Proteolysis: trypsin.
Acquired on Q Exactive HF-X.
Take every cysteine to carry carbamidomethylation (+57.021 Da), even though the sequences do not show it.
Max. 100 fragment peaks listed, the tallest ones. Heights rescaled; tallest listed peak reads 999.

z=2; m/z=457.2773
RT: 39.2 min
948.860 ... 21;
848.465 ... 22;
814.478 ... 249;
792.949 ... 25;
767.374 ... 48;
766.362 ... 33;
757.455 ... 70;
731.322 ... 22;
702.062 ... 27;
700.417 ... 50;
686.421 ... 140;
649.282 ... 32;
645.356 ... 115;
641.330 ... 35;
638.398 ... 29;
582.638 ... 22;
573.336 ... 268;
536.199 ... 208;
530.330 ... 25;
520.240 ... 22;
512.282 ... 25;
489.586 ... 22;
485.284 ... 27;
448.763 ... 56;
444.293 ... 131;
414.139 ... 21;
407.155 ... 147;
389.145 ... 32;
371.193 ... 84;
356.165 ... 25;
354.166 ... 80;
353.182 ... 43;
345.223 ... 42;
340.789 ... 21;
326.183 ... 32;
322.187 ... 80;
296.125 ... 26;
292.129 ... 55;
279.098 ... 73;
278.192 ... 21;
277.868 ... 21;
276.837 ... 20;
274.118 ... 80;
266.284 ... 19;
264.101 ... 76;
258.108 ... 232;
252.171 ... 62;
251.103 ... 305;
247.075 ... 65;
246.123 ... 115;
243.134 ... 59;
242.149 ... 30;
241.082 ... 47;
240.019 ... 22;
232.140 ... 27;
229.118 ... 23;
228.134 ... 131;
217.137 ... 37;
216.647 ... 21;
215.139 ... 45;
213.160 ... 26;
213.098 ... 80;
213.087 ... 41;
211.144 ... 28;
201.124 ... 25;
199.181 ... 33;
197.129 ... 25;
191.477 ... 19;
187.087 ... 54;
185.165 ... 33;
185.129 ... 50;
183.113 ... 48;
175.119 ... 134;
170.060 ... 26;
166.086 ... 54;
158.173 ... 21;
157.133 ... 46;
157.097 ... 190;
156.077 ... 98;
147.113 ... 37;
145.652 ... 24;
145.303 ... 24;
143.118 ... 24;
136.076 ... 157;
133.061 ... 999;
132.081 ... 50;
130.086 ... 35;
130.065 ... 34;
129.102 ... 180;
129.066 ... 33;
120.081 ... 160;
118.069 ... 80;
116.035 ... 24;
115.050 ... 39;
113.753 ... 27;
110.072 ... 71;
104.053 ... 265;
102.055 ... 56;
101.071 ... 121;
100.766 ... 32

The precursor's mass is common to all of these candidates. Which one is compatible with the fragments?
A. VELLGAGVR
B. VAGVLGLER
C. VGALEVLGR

VGALEVLGR, choice C.

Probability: 99%
Peak assignments: 175.119 y1, 232.140 y2, 345.223 y3, 444.293 y4, 573.336 y5, 686.421 y6, 757.455 y7, 814.478 y8, 157.097 b2, 228.134 b3, 129.102 a2, 448.763 prec-NH3(2+), 242.149 internal GAL, 371.193 internal GALE, 102.055 E immonium